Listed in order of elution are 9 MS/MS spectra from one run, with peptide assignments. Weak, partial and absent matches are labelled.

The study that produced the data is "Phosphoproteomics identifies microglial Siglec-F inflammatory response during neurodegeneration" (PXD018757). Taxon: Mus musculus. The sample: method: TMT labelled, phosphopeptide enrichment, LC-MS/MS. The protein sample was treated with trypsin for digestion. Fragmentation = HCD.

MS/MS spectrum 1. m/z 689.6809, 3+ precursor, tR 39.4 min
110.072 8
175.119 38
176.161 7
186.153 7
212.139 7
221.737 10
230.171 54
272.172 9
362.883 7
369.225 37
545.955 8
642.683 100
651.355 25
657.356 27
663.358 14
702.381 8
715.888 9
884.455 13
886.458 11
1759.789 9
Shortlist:
* (+229.16)-QQTNK(+229.16)ENETS(+79.97)PPR (confidence 0.80)
* (+229.16)-QQTNK(+229.16)ENET(+79.97)SPPR (confidence 0.10)
Protein's organism: Mus musculus
Measured neutral mass: 2066.021 Da
Explained peaks, taking the likeliest candidate:
230.171  whole tag
175.119  y1
369.225  y3
715.888  b8^2+
272.172  y2

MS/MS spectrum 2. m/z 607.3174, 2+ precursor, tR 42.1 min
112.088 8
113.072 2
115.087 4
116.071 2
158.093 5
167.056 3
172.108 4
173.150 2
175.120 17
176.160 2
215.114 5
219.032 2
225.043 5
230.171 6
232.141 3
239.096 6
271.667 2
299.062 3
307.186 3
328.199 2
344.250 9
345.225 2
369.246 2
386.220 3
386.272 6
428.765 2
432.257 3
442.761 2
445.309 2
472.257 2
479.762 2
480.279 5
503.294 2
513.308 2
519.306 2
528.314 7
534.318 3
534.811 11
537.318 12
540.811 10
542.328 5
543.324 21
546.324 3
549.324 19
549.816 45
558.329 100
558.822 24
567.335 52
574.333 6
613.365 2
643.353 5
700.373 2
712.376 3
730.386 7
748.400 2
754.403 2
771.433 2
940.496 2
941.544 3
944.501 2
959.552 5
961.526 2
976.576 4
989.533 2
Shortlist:
* (+229.16)-RSS(+79.97)AASLGR (confidence 0.90)
* (+229.16)-RS(+79.97)SAASLGR (confidence 0.05)
Modifications: a TMT 6/10/11-plex tag on the N-terminus and phosphorylation on S3
Error: +1.9 ppm
Protein's organism: Mus musculus
Measured neutral mass: 1212.620 Da
Explained peaks, taking the likeliest candidate:
558.329  parent-H3PO4^2+
175.120  y1
112.088  Imm-R-NH3
730.386  y8-H3PO4
386.272  b1
230.171  whole tag
574.333  y6
542.328  b3-H3PO4
158.093  y1-NH3
643.353  y7-H3PO4
215.114  y2-NH3
232.141  y2
432.257  y4
941.544  b8-H3PO4
386.220  b6-H3PO4^2+
307.186  b4-H3PO4^2+
503.294  y5
345.225  y3
445.309  a2
771.433  b6-H3PO4
613.365  b4-H3PO4
442.761  b7-H3PO4^2+
328.199  y3-NH3

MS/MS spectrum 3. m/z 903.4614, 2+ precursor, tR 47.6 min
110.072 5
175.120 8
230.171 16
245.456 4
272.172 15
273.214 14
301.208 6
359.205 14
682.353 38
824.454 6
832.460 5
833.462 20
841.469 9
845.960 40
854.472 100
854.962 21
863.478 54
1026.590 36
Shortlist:
* (+229.16)-AQTTARVS(+79.97)PPESPR (confidence 0.85)
Modifications: a TMT 6/10/11-plex tag on the N-terminus and phosphorylation on S8
Error: +2.6 ppm
Measured neutral mass: 1804.908 Da
Explained peaks:
854.472  parent-H3PO4^2+
682.353  y6
1026.590  b8-H3PO4
230.171  whole tag
272.172  y2
359.205  y3
273.214  a1
841.469  b6-NH3
175.120  y1
301.208  b1

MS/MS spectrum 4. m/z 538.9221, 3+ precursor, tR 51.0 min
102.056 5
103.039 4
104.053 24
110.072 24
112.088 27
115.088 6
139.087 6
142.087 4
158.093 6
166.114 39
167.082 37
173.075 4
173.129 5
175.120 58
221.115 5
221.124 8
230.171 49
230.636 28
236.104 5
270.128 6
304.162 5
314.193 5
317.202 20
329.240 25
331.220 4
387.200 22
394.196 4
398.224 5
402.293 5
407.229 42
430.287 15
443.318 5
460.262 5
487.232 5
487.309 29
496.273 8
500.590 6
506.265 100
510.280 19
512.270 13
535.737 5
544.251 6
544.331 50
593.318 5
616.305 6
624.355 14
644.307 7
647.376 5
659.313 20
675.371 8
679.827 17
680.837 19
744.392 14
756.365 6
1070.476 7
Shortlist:
* (+229.16)-SLGGMS(+79.97)PSEERR (confidence 0.99)
Modifications: a TMT 6/10/11-plex tag on the N-terminus and phosphorylation on S6
Error: +0.6 ppm
Protein's organism: Mus musculus
Measured neutral mass: 1613.744 Da
Explained peaks:
506.265  parent-H3PO4^3+
175.120  y1
544.331  b4
230.171  whole tag
166.114  y2^2+
487.309  b3
230.636  y3^2+
112.088  Imm-R-NH3
104.053  Imm-M
387.200  y6^2+
317.202  b1
659.313  y5-NH3
430.287  b2
744.392  b6-H3PO4
675.371  b5
158.093  y1-NH3
544.251  y10-H3PO4^2+
756.365  y6-NH3
102.056  Imm-E
460.262  y3
402.293  a2
487.232  y8-H3PO4^2+
647.376  a5
314.193  y2-NH3
331.220  y2

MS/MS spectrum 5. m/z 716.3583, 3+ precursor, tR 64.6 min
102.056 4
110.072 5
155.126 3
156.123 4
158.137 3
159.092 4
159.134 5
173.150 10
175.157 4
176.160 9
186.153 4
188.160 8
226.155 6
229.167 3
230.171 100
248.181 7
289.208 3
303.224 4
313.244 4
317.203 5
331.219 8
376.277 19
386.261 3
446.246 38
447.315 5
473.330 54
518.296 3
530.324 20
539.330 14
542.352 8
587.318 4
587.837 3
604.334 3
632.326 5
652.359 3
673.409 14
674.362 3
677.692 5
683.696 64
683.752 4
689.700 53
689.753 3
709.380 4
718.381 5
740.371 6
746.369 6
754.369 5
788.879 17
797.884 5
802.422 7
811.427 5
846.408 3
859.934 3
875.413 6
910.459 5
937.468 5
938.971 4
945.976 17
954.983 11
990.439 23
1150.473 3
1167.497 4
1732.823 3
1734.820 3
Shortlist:
* (+229.16)-TDWNEDC(+57.02)K(+229.16)S(+79.97)PK(+229.16) (confidence 0.99)
Modifications: a TMT 6/10/11-plex tag on the N-terminus, carbamidomethylation on C7, a TMT 6/10/11-plex tag on K8, phosphorylation on S9 and a TMT 6/10/11-plex tag on K11
Error: +7.3 ppm
Protein's organism: Mus musculus
Measured neutral mass: 2146.053 Da
Explained peaks:
230.171  whole tag
683.696  parent-H3PO4^3+
473.330  y2
446.246  b2
990.439  b6
530.324  y5-H3PO4^2+
376.277  y1
788.879  b9-H3PO4^2+
331.219  b1
542.352  y3-H3PO4
802.422  y9-H3PO4^2+
746.369  b4
875.413  b5
632.326  b3
754.369  b8^2+
303.224  a1
709.380  y8-H3PO4^2+
102.056  Imm-E
159.092  Imm-W
859.934  y10-H3PO4^2+
604.334  a3
587.837  y6-H3PO4^2+
652.359  y7-H3PO4^2+
1150.473  b7
518.296  internal C(+57.02)K(+229.16)

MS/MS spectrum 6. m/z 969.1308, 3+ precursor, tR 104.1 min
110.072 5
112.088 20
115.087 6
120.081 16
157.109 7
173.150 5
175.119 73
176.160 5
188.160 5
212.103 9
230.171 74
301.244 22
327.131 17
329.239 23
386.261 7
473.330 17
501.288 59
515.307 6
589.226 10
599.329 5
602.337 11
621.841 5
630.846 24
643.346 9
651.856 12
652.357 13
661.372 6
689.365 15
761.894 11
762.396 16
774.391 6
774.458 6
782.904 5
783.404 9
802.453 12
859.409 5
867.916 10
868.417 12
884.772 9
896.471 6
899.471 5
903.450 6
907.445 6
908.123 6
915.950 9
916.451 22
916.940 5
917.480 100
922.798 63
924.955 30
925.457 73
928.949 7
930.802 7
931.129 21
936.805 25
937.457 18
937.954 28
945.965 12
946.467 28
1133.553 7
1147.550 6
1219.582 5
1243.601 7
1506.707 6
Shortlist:
* (+229.16)-VGDTSLDPNDFDFTVTGRGS(+79.97)PSRR (confidence 0.75)
* (+229.16)-VGDTSLDPNDFDFTVTGRGSPS(+79.97)RR (confidence 0.05)
Measured neutral mass: 2904.371 Da
Explained peaks, taking the likeliest candidate:
917.480  b7
230.171  whole tag
175.119  y1
501.288  b3
329.239  b1
301.244  a1
112.088  Imm-R-NH3
327.131  internal DPN
120.081  Imm-F
689.365  b5
652.357  y12-H3PO4^2+ M+1
802.453  b6
651.856  y12-H3PO4^2+
945.965  y17-H3PO4^2+
602.337  b4
589.226  internal PNDFD
783.404  y14-H3PO4^2+ M+1
1243.601  b10
386.261  b2
157.109  y1-H2O
515.307  y4
774.458  a6
661.372  a5
782.904  y14-H3PO4^2+
899.471  b7-H2O

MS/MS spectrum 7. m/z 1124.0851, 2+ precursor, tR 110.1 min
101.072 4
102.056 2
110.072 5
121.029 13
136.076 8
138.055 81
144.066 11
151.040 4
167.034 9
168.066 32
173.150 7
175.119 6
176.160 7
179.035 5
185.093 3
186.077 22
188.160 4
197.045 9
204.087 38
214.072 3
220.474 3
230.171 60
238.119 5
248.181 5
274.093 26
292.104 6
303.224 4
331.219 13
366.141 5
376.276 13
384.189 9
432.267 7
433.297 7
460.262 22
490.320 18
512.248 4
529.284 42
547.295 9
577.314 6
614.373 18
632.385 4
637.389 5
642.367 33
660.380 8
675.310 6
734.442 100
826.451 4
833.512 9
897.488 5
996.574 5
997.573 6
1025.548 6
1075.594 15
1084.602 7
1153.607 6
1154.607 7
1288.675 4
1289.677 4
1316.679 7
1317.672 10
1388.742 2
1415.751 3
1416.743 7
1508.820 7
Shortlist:
* (+229.16)-TESLPS(+79.97)AQQYVPFGGK(+229.16) (confidence 0.98)
Modifications: a TMT 6/10/11-plex tag on the N-terminus, phosphorylation on S6 and a TMT 6/10/11-plex tag on K16
Error: +7.4 ppm
Protein's organism: Mus musculus
Measured neutral mass: 2246.156 Da
Explained peaks:
734.442  y5
230.171  whole tag
529.284  b3-H2O
642.367  b4-H2O
460.262  b2
490.320  y3
331.219  b1
376.276  y1
1317.672  b10-H3PO4 M+1
833.512  y6
547.295  b3
136.076  Imm-Y
660.380  b4
1154.607  b9-H3PO4 M+1
433.297  y2
432.267  a2
1316.679  b10-H3PO4
997.573  y7 M+1
1025.548  b8-H3PO4
1153.607  b9-H3PO4
637.389  y4
996.574  y7
897.488  b7-H3PO4
101.072  Imm-Q
303.224  a1
632.385  a4
826.451  b6-H3PO4
1415.751  b11-H3PO4
102.056  Imm-E

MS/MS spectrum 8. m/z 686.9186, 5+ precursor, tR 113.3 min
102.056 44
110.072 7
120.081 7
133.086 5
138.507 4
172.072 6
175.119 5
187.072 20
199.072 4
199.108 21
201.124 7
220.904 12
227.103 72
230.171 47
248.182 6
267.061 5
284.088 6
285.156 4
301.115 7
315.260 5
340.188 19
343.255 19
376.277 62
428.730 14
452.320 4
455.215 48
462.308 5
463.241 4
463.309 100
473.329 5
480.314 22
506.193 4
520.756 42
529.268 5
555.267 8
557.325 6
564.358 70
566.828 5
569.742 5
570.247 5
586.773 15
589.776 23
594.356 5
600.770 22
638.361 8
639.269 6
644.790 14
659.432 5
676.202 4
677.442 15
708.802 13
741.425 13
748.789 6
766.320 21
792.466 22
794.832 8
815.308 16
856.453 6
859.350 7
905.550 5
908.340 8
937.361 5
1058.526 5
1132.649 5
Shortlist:
* (+229.16)-LHGGFDS(+79.97)DC(+57.02)SEDGEALNGEPELDLTSK(+229.16) (confidence 0.99)
Modifications: a TMT 6/10/11-plex tag on the N-terminus, phosphorylation on S7, carbamidomethylation on C9 and a TMT 6/10/11-plex tag on K27
Error: +7.0 ppm
Protein's organism: Mus musculus
Measured neutral mass: 3429.557 Da
Explained peaks:
463.309  y2
227.103  internal EP
564.358  y3
376.277  y1
455.215  internal PELD
230.171  whole tag
102.056  Imm-E
520.756  b8-H3PO4^2+
480.314  b2
792.466  y5
600.770  b9-H3PO4^2+
199.108  internal EP-CO
766.320  b12-H3PO4^2+
187.072  internal GE
340.188  internal PEL
343.255  b1
815.308  b12^2+
677.442  y4
428.730  b6^2+
741.425  b5
708.802  b11-H3PO4^2+
908.340  b14^2+
794.832  b13-H3PO4^2+
120.081  Imm-F
110.072  Imm-H
859.350  b14-H3PO4^2+
301.115  internal NGE
557.325  y8-H2O^2+
172.072  internal NG
748.789  b11-H2O^2+
856.453  b6
905.550  y6
659.432  y4-H2O
570.247  b8^2+ M+1
315.260  a1
462.308  b2-H2O
569.742  b8^2+
594.356  b4
285.156  internal LNG
463.241  b7-H3PO4^2+
452.320  a2

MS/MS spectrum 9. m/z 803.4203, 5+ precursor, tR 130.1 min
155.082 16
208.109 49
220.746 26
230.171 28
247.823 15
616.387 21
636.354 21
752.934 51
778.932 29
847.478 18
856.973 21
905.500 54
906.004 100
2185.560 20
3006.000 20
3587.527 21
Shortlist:
* (+229.16)-ATTLVTSK(+229.16)EDTSSC(+57.02)S(+79.97)PPGVLLEK(+229.16)DYEVYR (confidence 0.35)
* (+229.16)-ATTLVTSK(+229.16)EDTSS(+79.97)C(+57.02)SPPGVLLEK(+229.16)DYEVYR (confidence 0.10)
* (+229.16)-ATTLVTSK(+229.16)EDTS(+79.97)SC(+57.02)SPPGVLLEK(+229.16)DYEVYR (confidence 0.05)
Measured neutral mass: 4012.065 Da
Explained peaks, taking the likeliest candidate:
906.004  y13^2+ M+1
905.500  y13^2+
752.934  b10^2+
778.932  y10^2+
230.171  whole tag
636.354  y14^3+
616.387  b4
856.973  y12^2+